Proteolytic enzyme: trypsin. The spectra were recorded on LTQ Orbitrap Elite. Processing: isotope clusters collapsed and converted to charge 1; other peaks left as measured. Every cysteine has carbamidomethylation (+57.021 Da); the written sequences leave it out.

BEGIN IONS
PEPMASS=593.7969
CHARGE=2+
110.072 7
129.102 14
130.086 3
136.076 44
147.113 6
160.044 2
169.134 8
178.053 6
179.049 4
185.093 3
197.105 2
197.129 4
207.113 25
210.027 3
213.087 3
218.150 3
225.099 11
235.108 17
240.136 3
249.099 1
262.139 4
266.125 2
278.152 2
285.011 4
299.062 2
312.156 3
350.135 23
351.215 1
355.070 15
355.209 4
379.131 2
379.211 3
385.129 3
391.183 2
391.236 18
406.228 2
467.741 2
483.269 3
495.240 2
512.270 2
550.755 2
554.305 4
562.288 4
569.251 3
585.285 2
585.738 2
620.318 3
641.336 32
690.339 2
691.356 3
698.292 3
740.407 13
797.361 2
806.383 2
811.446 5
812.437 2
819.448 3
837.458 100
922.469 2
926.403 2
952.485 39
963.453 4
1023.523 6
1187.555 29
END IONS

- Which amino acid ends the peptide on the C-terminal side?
  Lysine, written K.

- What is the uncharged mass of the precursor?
  M = (m/z − 1.00728) × 2 = 1185.579 Da.

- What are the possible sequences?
  YADPVSAQHAK (0.99)

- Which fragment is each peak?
  * 110.072 = imm H
* 129.102 = y1-H2O
* 130.086 = y1-NH3
* 136.076 = imm Y
* 147.113 = y1
* 169.134 = internal PV-CO
* 185.093 = internal DP-CO
* 197.129 = internal PV
* 207.113 = a2
* 213.087 = internal DP
* 218.150 = y2
* 235.108 = b2
* 266.125 = internal QH
* 312.156 = internal DPV
* 350.135 = b3
* 355.209 = y3
* 467.741 = y9-H2O²⁺
* 483.269 = y4
* 512.270 = y10²⁺
* 554.305 = y5
* 585.285 = precursor-NH3²⁺
* 620.318 = internal PVSAQH
* 641.336 = y6
* 740.407 = y7
* 819.448 = y8-H2O
* 837.458 = y8
* 952.485 = y9
* 1023.523 = y10